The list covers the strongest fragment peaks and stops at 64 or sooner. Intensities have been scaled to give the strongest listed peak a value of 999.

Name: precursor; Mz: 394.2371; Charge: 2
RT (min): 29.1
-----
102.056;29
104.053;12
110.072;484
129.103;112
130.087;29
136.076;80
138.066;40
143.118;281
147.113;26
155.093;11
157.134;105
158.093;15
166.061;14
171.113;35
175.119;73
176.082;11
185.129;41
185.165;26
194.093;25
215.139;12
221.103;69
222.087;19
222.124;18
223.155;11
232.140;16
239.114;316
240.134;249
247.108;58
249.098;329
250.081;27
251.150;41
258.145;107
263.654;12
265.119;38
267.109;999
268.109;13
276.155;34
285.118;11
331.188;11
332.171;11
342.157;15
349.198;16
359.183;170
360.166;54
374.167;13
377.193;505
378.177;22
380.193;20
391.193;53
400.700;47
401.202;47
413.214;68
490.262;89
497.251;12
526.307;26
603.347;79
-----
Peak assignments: y1 +R at 175.119 | y3 +TD at 391.193 | y4 +V at 490.262 | y5 +I at 603.347 | b2 +AL at 185.129 | y1-NH3 at 158.093 | y3-NH3 at 374.167 | a2 at 157.134
Sequence: ALIVTDR (90%)
Calculated mass: 786.4600 Da | Matched intensity: 9% | Bonds covered: 4 of 6 | Measured neutral mass: 786.460 Da | Stretches of unproven order: A1-L2, T5-D6

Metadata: Enzymatic digestion was performed using trypsin. How were the spectra acquired? On Q Exactive HF, using HCD.